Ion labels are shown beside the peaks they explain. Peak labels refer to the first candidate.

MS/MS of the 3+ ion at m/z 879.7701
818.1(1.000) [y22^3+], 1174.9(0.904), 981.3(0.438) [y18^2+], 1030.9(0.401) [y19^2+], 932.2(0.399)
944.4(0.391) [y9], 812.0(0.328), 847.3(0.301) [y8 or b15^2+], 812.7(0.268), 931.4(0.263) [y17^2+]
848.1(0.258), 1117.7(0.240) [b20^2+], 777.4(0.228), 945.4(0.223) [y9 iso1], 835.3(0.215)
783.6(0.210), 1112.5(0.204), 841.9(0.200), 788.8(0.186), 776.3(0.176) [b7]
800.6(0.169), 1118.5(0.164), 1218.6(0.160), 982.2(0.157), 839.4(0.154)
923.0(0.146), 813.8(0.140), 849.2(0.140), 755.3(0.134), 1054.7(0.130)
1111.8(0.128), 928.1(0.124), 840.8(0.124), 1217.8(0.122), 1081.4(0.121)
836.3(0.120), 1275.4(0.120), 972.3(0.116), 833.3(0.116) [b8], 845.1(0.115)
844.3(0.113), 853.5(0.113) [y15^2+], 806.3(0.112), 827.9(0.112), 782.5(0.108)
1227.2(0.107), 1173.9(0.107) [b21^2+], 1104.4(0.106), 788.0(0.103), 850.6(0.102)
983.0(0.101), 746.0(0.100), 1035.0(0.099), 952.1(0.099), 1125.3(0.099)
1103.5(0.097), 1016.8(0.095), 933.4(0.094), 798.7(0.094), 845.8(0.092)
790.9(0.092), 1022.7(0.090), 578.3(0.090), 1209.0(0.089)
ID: DAPMYVVGVNEEKFNPSEKVISNA (99%)
Mods: none
Chemical formula: C116H181N29O39S
Calculated monoisotopic mass: 2636.2792 Da
Explained intensity: 32%
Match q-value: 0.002
Source protein: Glyceraldehyde-3-phosphate dehydrogenase 1 (tdh1, P78958)
Precursor neutral mass: 2636.288 Da
Specificity: one end was not made by the enzyme

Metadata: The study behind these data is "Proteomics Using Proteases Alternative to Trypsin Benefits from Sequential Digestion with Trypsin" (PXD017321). Sample source (organism): Schizosaccharomyces pombe OY26. Sample conditions: strain: oy26; material: whole cell lysate; extract: in-gel digest with AspN. The proteins had been digested by Asp-N. Instrument used: LTQ Orbitrap Elite. Fragmentation used: CID. Fragment m/z values are accurate only to about 0.5.